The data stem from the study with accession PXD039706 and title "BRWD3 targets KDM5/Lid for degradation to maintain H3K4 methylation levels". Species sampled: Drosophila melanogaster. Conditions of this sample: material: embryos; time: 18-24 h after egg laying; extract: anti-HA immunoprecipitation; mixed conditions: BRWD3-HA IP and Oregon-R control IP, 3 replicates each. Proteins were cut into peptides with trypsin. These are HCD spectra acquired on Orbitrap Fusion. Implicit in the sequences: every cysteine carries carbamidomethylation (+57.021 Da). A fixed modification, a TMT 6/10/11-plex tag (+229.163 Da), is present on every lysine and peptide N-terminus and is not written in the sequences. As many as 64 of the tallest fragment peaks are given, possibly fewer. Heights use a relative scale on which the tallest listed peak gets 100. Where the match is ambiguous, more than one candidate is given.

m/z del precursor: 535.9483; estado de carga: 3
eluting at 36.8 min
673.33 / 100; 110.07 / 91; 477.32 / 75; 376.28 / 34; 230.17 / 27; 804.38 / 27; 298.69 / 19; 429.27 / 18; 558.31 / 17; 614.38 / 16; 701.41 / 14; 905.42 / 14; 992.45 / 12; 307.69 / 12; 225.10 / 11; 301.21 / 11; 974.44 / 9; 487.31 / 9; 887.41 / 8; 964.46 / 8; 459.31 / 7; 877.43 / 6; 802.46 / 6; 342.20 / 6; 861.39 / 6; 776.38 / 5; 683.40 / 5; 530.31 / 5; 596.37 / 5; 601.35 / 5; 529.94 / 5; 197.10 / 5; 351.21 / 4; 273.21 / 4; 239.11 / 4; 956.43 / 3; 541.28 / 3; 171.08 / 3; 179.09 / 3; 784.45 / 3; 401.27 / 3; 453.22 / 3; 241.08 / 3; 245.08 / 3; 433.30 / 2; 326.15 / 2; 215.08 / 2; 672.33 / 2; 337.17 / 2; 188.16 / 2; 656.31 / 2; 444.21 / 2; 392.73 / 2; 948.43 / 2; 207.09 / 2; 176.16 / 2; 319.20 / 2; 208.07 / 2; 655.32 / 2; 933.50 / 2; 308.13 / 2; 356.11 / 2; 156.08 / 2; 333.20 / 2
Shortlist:
1. AQEDMTSHTK (prob. 0.99)
Monoisotopic mass: 1604.8234 Da | Measured neutral mass: 1604.823 Da
Marked peaks: 110.07 is immonium H, 197.10 is int SH-CO, 207.09 is int SH-H2O, 225.10 is int SH, 230.17 is cleaved tag, 239.11 is int HT, 245.08 is int ED, 273.21 is a1, 298.69 is y3-H2O++, 301.21 is b1, 307.69 is y3++, 308.13 is int TSH-H2O, 326.15 is int TSH, 342.20 is y4-H2O++, 351.21 is y4++, 376.28 is y1, 392.73 is y5-H2O++, 401.27 is a2, 429.27 is b2, 459.31 is y2-H2O, 477.32 is y2, 529.94 is prec-H2O+++, 530.31 is a3, 541.28 is b3-NH3, 558.31 is b3, 596.37 is y3-H2O, 614.38 is y3, 655.32 is b4-H2O, 656.31 is b4-NH3, 673.33 is b4, 683.40 is y4-H2O, 701.41 is y4, 776.38 is a5, 784.45 is y5-H2O, 802.46 is y5, 804.38 is b5, 877.43 is a6, 887.41 is b6-H2O, 905.42 is b6, 933.50 is y6, 964.46 is a7, 974.44 is b7-H2O, 992.45 is b7